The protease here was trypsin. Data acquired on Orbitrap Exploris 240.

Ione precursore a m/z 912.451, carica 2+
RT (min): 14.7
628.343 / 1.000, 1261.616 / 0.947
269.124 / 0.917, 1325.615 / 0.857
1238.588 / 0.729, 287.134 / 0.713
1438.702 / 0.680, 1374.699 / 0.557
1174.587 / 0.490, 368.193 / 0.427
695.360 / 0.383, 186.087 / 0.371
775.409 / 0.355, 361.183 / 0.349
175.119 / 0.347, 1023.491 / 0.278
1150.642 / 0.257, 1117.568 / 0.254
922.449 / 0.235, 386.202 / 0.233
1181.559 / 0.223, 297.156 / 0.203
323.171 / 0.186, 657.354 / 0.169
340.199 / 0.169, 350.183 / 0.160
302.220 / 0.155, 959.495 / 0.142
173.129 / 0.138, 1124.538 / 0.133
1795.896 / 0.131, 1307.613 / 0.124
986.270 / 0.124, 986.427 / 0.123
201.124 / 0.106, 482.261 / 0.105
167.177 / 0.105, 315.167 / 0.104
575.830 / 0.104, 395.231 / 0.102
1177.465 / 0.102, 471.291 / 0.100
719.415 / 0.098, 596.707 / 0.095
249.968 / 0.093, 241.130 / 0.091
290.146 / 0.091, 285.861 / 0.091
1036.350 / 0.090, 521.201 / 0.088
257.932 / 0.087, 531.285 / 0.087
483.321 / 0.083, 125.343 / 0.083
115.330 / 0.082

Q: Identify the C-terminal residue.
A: It is arginine (R).

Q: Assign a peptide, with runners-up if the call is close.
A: ANTVLSGGTTM[Oxidation]FPGIADR (99%)

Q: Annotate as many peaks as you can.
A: [(173.129, "internal TV-CO"), (175.119, "y1"), (186.087, "b2"), (201.124, "internal TV"), (269.124, "b3-H2O"), (287.134, "b3"), (290.146, "y2"), (297.156, "internal NTV-H2O"), (315.167, "internal NTV"), (361.183, "y3"), (368.193, "b4-H2O"), (386.202, "b4"), (482.261, "b5-NH3"), (531.285, "y5"), (628.343, "y6"), (775.409, "y7"), (922.449, "y8"), (959.495, "y9-CH4SO"), (1023.491, "y9"), (1117.568, "y11-CH4SO"), (1124.538, "y10"), (1174.587, "y12-CH4SO"), (1181.559, "y11"), (1238.588, "y12"), (1261.616, "y13-CH4SO"), (1307.613, "y13-H2O"), (1325.615, "y13"), (1374.699, "y14-CH4SO"), (1438.702, "y14")]

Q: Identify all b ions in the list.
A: b2, b3 and b4.

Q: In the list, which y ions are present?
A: y1, y2, y3, y5, y6, y7, y8, y9, y10, y11, y12, y13 and y14.

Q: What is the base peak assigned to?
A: The peak at m/z 628.343 comes from y6, that is, the last 6 residues (PGIADR), charge 1+.